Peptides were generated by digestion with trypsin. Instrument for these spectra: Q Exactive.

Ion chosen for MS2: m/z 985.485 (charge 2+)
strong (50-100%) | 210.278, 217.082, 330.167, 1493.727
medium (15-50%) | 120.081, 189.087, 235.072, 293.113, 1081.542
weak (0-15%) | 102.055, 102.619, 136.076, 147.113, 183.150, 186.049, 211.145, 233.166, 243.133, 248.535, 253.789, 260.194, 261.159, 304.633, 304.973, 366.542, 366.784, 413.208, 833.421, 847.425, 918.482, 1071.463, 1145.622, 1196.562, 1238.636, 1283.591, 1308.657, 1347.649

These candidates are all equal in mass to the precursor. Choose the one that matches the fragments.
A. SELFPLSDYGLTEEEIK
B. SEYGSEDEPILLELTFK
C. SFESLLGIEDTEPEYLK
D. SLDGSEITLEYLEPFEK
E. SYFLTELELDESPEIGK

Pick A, SELFPLSDYGLTEEEIK. Count of matched b and y ions: 9 for A, 2 for B, 2 for C, 1 for D and 1 for E.

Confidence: almost certain, 99%
Marked peaks:
b(2): 217.082
b(3): 330.167
y(13): 1493.727
imm. F: 120.081
y(9): 1081.542
a(2): 189.087
y(11): 1283.591
int(PL-CO): 183.150
int(PL): 211.145
int(EL): 243.133
y(10): 1196.562
int(LF-CO): 233.166
imm. Y: 136.076
y(2): 260.194
y(8): 918.482
y(1): 147.113
int(LF): 261.159
imm. E: 102.055